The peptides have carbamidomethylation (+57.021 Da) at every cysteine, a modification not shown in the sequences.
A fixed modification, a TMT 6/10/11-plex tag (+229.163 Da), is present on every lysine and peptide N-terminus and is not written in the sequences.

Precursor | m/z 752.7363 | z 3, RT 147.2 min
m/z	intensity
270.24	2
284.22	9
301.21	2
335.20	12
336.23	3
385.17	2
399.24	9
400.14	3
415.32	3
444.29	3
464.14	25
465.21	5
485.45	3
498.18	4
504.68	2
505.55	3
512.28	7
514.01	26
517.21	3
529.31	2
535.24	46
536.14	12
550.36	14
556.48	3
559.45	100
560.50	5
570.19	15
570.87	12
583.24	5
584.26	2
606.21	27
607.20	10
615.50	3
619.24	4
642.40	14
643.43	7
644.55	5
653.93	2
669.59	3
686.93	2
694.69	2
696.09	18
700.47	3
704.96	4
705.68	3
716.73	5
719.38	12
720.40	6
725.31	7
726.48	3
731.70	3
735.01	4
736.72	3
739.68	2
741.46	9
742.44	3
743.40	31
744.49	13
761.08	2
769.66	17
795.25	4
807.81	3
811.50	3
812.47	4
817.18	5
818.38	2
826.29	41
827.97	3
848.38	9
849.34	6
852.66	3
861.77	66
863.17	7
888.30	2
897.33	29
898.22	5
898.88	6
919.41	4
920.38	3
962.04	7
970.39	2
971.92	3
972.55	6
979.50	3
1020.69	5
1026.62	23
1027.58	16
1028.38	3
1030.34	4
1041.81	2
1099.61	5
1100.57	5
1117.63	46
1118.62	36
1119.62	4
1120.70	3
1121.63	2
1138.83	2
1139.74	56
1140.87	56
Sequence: WLLTPEGLPTAELAAECR
Probability correct: 99%
Other contenders: none
Chemical formula: C98[13C]4H163N24[15N]O30S; Calculated monoisotopic mass: 2255.1823 Da; Explained intensity: 69%; Bond coverage: 12 of 17; Organism: Paratrimastix pyriformis; Order not shown by the fragments: W1-L2, P5-G7, P9-T10, C17-R18
Ion assignments: 335.20 [y2]; 464.14 [y3]; 465.21 [y3 iso1]; 514.01 [b7^2]; 517.21 [y4-H2O]; 529.31 [b2]; 535.24 [y4]; 536.14 [y4 iso1]; 550.36 [y10-H2O^2]; 559.45 [y10^2]; 606.21 [y5]; 607.20 [y5 iso1]; 642.40 [b3]; 643.43 [b3 iso1]; 696.09 [b11-H2O^2]; 719.38 [y6]; 720.40 [y6 iso1]; 743.40 [b4]; 744.49 [b4 iso1]; 769.66 [b12^2]; 826.29 [b13^2]; 848.38 [y7]; 849.34 [y7 iso1]; 861.77 [b14^2]; 897.33 [b15^2]; 919.41 [y8]; 1026.62 [b7]; 1027.58 [b7 iso1]; 1117.63 [y10]; 1118.62 [y10 iso1]; 1139.74 [b8]

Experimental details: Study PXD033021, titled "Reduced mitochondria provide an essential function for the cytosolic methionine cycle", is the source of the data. The specimen is from Paratrimastix pyriformis. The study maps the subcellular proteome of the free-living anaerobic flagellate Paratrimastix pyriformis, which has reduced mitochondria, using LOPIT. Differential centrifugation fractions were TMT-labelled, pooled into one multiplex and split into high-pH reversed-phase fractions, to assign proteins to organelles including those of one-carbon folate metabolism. Sample conditions: material: cells; tmt channels: differential centrifugation subcellular fractions (LOPIT). Digestion: trypsin. These are CID spectra acquired on Orbitrap Fusion. Expect fragment mass errors of up to 0.5 m/z.